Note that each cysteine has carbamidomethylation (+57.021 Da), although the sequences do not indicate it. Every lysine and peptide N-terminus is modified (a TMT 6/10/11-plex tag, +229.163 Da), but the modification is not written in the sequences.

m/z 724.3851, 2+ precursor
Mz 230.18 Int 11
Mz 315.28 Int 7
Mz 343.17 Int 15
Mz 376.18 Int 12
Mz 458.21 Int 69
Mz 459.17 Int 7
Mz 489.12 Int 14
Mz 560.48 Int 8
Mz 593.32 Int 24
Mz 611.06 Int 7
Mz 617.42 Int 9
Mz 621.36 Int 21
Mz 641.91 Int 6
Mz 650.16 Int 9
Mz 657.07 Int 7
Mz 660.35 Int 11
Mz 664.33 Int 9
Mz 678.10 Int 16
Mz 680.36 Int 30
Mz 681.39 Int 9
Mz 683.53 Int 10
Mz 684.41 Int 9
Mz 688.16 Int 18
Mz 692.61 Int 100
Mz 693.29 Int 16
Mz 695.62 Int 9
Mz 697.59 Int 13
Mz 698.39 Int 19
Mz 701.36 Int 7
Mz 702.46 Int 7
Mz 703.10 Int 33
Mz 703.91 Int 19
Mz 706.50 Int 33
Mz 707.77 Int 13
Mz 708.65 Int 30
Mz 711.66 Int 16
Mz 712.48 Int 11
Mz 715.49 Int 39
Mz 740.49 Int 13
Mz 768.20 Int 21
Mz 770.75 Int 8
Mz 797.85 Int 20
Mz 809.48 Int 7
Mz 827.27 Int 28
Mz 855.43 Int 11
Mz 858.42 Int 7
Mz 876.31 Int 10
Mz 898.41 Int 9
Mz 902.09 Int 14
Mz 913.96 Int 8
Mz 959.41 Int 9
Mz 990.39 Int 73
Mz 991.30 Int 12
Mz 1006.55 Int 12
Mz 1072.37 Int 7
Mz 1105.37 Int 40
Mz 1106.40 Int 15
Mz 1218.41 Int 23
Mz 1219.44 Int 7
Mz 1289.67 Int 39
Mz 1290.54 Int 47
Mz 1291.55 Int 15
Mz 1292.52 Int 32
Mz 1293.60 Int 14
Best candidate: LDYFSCGK (0.99)
Chemical formula: C60[13C]8H104N12[15N]2O18S | Calculated mass: 1446.7583 Da | Error: -1.8 ppm | Share of listed intensity explained: 37% | Species: Mus musculus | Cleavage: one end was not made by the enzyme
Assignments:
a1	315.28
b1	343.17
y1	376.18
b2	458.21
b2 13C	459.17
y3 or a3	593.32
b3	621.36
y4	680.36
y4 13C	681.39
p-H2O++	715.49
b4	768.20
y5-H2O	809.48
y5	827.27
b5	855.43
y6	990.39
y6 13C	991.30
b7	1072.37
y7	1105.37
y7 13C	1106.40

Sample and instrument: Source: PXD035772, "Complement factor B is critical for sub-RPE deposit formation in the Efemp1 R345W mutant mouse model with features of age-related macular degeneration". Sample: Mus musculus. Protease for the digest: trypsin. Precursors were fragmented using CID; instrument: Orbitrap Fusion Lumos. MS2 resolution: low (0.5 m/z tolerance).